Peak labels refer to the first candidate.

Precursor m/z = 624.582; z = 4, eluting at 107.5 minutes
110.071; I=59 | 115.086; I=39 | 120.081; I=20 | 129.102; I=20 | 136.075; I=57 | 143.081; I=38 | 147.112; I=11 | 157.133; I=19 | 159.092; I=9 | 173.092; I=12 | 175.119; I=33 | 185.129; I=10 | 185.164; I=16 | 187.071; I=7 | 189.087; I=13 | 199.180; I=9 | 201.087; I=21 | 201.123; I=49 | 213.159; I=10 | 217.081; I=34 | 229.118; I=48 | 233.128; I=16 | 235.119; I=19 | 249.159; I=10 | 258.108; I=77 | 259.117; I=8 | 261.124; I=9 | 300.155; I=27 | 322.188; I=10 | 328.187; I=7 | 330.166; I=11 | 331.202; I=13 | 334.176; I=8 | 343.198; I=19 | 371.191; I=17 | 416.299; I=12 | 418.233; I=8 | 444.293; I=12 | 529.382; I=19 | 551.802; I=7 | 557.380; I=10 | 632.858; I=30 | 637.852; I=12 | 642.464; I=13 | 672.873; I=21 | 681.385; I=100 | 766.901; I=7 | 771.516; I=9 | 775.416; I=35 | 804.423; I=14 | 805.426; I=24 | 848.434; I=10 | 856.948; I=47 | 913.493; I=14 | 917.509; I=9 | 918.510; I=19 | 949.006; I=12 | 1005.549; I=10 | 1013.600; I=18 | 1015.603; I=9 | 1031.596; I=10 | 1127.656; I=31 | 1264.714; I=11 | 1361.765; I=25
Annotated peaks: 110.071 [H immonium], 115.086 [a2], 136.075 [Y immonium], 143.081 [b2], 157.133 [internal AL-CO], 173.092 [internal EA-CO], 175.119 [y1], 185.129 [internal AL], 185.164 [internal LV-CO], 187.071 [internal AD], 201.087 [internal EA], 201.123 [internal DL-CO], 213.159 [internal LV], 229.118 [internal DL], 235.119 [internal PH], 258.108 [b3], 300.155 [internal ADL], 328.187 [internal DLV], 334.176 [internal LYG], 343.198 [a4], 371.191 [b4], 416.299 [y3], 529.382 [y4], 632.858 [y10 2+], 642.464 [y5], 672.873 [y11-NH3 2+], 681.385 [y11 2+], 766.901 [y13-NH3 2+], 771.516 [y6], 775.416 [y13 2+], 848.434 [y14-NH3 2+], 856.948 [y14 2+], 913.493 [y15 2+], 949.006 [y16 2+], 1013.600 [y8], 1127.656 [y9], 1264.714 [y10], 1361.765 [y11]
Match: AADLVEALYGMPHNNQEIILKR [very strong, 99%]
Mods: none
Elemental formula: C110H179N31O33S
Calculated mass: 2494.3002 Da
Bond coverage: 16 of 21
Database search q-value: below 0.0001
Measured neutral mass: 2494.299 Da
Residues the ladder does not order: V5-E6, G10-M11, N15-Q16, L20-K21

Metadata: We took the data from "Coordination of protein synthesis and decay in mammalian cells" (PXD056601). Taxonomy: Mus musculus. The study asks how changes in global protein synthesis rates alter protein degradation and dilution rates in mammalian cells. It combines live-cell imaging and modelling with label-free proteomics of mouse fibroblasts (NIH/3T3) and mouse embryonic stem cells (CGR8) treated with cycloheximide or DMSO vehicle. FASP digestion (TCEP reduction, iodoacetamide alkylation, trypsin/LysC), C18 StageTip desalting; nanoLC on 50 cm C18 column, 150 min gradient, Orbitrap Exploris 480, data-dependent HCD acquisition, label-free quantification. Digestion enzyme: trypsin. Fragment spectra were generated by HCD and measured on Orbitrap Exploris 480.